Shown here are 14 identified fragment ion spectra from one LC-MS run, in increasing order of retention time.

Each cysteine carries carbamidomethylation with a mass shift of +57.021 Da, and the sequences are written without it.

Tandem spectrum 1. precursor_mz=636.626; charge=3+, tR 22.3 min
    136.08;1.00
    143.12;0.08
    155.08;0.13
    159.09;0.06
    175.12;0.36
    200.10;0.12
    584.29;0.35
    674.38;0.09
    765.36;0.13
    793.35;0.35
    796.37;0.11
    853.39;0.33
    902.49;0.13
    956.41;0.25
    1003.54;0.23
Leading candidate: YRDGDSVYVGPDGQSHR
Confidence in the match: 90%
Alternative assignments: none
Residues whose order the peaks leave open: Y1-V7, P11-D12, G13-H16
Peak annotations:
mz,ion
136.08,immonium Y
155.08,int GP
175.12,y1
584.29,y5
765.36,a7
793.35,b7
796.37,y7
853.39,y8
956.41,b8

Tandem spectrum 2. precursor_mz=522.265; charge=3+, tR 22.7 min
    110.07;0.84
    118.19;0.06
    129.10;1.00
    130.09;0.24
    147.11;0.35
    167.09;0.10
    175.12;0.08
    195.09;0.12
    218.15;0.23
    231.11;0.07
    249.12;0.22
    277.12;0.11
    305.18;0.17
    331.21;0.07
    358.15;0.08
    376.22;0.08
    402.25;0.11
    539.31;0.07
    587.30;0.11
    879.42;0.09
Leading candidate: KTYGHVSDGMIASAK
Confidence in the match: 90%
Alternative assignments: none
Residues whose order the peaks leave open: K1-H5, S7-I11
Peak annotations:
mz,ion
110.07,immonium H
129.10,y1-H2O
130.09,y1-NH3
147.11,y1
167.09,int GH-CO
195.09,int GH
218.15,y2
305.18,y3
358.15,int YGH
376.22,y4
587.30,b5
879.42,y9

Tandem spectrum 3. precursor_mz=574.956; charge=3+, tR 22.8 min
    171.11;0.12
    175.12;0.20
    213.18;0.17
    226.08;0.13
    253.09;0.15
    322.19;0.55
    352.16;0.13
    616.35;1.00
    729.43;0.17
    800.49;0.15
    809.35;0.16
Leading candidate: VDHQEAENALNQARK
Confidence in the match: 90%
Alternative assignments: none
Residues whose order the peaks leave open: V1-H3, Q4-E7, N11-K15
Peak annotations:
mz,ion
253.09,int DH
352.16,b3
616.35,y5
729.43,y6
800.49,y7
809.35,b7

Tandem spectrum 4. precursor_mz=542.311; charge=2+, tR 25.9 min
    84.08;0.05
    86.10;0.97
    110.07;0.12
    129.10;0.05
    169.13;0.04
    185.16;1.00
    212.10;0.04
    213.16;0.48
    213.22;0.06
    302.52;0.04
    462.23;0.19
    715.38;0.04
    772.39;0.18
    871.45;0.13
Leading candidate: VIVGGPVSNNK
Confidence in the match: 90%
Alternative assignments: none
Residues whose order the peaks leave open: V1-I2, G5-V7, S8-K11
Peak annotations:
mz,ion
84.08,immonium K-NH3
86.10,immonium L/I
129.10,y1-H2O
185.16,a2
212.10,int GGP
213.16,b2
462.23,y4
715.38,y7
772.39,y8
871.45,y9

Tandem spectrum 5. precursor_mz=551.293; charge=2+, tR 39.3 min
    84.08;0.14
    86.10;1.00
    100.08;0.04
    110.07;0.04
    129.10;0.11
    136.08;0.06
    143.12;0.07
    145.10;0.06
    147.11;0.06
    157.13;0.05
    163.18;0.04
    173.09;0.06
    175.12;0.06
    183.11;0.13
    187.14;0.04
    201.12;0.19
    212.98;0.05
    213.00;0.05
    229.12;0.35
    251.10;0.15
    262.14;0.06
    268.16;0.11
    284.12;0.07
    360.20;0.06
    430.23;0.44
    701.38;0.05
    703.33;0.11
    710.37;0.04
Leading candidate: LDATGLTPADK
Confidence in the match: 99%
Alternative assignments: none
Residues whose order the peaks leave open: L1-D2, A3-T4, G5-T7, P8-A9
Peak annotations:
mz,ion
84.08,immonium K-NH3
86.10,immonium L/I
129.10,y1-H2O
145.10,int AT-CO
147.11,y1
173.09,int AT
201.12,a2
229.12,b2
262.14,y2
284.12,int PAD
430.23,y4
701.38,y7

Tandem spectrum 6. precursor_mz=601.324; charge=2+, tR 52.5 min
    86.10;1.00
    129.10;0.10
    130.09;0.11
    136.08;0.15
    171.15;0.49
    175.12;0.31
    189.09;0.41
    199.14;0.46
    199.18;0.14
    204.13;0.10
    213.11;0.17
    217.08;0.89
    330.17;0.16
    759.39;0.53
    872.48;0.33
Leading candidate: SELLEEQVVR
Confidence in the match: 90%
Alternative assignments: none
Residues whose order the peaks leave open: S1-E2, E5-V9
Peak annotations:
mz,ion
86.10,immonium L/I
171.15,int VV-CO
175.12,y1
189.09,a2
199.14,int VV
217.08,b2
330.17,b3
759.39,y6
872.48,y7

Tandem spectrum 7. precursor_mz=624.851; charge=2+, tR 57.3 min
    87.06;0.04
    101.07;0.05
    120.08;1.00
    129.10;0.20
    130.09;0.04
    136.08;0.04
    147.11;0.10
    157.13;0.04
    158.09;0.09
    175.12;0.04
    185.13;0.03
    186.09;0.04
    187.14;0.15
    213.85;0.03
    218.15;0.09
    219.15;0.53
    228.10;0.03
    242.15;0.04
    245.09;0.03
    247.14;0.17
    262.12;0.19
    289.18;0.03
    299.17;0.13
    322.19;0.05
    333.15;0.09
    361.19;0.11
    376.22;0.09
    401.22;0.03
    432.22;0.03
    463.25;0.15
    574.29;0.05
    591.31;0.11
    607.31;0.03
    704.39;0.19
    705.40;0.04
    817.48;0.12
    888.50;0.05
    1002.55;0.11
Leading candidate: VFNALLQSSAAK
Confidence in the match: 99%
Alternative assignments: none
Residues whose order the peaks leave open: V1-F2
Peak annotations:
mz,ion
87.06,immonium N
101.07,immonium Q
120.08,immonium F
129.10,y1-H2O
130.09,y1-NH3
147.11,y1
157.13,int AL-CO
158.09,int NA-CO
185.13,int AL
186.09,int NA
218.15,y2
219.15,a2
242.15,int LQ
247.14,b2
262.12,int FN
289.18,y3
299.17,int NAL
333.15,int FNA
361.19,b3
376.22,y4
432.22,b4
463.25,y5
574.29,y6-NH3
591.31,y6
704.39,y7
817.48,y8
888.50,y9
1002.55,y10

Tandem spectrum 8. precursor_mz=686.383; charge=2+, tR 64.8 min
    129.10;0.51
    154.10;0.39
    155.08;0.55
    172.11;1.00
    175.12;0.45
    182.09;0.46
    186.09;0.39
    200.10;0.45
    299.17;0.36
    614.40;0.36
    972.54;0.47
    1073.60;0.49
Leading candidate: QAVTGSVDVAGVLR
Confidence in the match: 90%
Alternative assignments: none
Residues whose order the peaks leave open: Q1-A2, T4-D8, V9-L13
Peak annotations:
mz,ion
172.11,a2
175.12,y1
182.09,b2-H2O
200.10,b2
299.17,b3
614.40,y6
1073.60,y11

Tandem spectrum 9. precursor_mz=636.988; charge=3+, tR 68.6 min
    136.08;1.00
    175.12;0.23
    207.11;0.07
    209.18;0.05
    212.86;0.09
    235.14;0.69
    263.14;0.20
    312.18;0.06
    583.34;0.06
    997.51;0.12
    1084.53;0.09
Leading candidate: YVVSFTQSADDLATVHR
Confidence in the match: 90%
Alternative assignments: none
Residues whose order the peaks leave open: Y1-V2, V3-Q7, A9-L12, A13-V15
Peak annotations:
mz,ion
136.08,immonium Y
175.12,y1
235.14,a2
263.14,b2
312.18,y2
583.34,y5
997.51,y9
1084.53,y10

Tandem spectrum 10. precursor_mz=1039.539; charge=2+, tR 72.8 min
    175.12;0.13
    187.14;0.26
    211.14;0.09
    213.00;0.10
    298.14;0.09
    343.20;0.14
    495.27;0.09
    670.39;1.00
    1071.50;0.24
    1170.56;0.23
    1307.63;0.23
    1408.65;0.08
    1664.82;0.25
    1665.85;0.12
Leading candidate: TIQAPIFHVNGDDPEAVVR
Confidence in the match: 90%
Alternative assignments: none
Residues whose order the peaks leave open: T1-Q3, P5-F7, N10-D13, P14-V18
Peak annotations:
mz,ion
175.12,y1
187.14,a2
211.14,int PI
298.14,int PEA
343.20,b3
495.27,int PIFH
670.39,y6
1071.50,y10
1170.56,y11
1307.63,y12
1664.82,y15

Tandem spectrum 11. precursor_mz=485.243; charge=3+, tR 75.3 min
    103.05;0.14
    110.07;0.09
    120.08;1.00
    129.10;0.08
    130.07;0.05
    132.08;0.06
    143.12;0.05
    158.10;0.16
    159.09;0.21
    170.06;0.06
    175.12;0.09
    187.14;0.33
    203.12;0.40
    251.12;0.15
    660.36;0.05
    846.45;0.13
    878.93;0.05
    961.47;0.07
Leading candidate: FMTLDWDEKIR
Confidence in the match: 90%
Alternative assignments: none
Residues whose order the peaks leave open: F1-L4, D7-I10
Peak annotations:
mz,ion
120.08,immonium F
159.09,immonium W
175.12,y1
251.12,a2
660.36,y5
846.45,y6
961.47,y7

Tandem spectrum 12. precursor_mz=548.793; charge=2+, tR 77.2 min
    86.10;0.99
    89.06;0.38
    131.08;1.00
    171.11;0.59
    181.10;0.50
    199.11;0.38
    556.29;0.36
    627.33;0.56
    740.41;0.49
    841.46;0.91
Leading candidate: SAPTLAFFSR
Confidence in the match: 90%
Alternative assignments: none
Residues whose order the peaks leave open: S1-P3, F7-R10
Peak annotations:
mz,ion
86.10,immonium L/I
131.08,a2
171.11,int PT-CO
181.10,int PT-H2O
199.11,int PT
556.29,y4
627.33,y5
740.41,y6
841.46,y7

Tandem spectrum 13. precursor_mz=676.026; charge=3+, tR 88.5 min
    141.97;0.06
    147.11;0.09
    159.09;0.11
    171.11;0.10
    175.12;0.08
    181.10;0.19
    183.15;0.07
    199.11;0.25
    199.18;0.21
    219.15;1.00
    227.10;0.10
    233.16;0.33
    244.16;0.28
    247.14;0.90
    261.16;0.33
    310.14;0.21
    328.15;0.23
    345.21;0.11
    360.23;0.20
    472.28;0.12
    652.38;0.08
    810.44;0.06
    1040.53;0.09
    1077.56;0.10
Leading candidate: FVILPTEWTEASGHLTPK
Confidence in the match: 90%
Alternative assignments: none
Residues whose order the peaks leave open: F1-V2, L4-W8, T9-E10, A11-S12, G13-L15
Peak annotations:
mz,ion
147.11,y1
159.09,immonium W
171.11,int PT-CO
181.10,int PT-H2O
199.11,int PT
219.15,a2
244.16,y2
247.14,b2
310.14,int PTE-H2O
328.15,int PTE
345.21,y3
360.23,b3
652.38,y6
810.44,y8
1040.53,y10

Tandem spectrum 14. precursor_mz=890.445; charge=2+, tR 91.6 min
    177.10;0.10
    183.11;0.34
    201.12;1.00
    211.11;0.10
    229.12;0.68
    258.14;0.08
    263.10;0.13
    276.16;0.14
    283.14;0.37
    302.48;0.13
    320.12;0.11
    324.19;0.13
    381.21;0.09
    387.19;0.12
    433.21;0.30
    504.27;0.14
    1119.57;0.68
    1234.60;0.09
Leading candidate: EVLGFDPGQSFVVEEK
Confidence in the match: 90%
Alternative assignments: none
Residues whose order the peaks leave open: E1-V2, L3-F5, P7-V12, V13-E14, E15-K16
Peak annotations:
mz,ion
201.12,a2
211.11,b2-H2O
229.12,b2
258.14,y2-H2O
263.10,int FD
276.16,y2
283.14,int PGQ
320.12,int GFD
324.19,b3-H2O
381.21,b4-H2O
387.19,y3-H2O
433.21,int LGFD
504.27,y4
1119.57,y10
1234.60,y11

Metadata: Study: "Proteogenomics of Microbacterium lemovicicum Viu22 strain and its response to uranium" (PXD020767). Sample organism: Microbacterium sp. LEw-1055. Experimental condition: strain: Viu22. Peptides were produced with trypsin as the protease. The mass spectrometer was Q Exactive HF.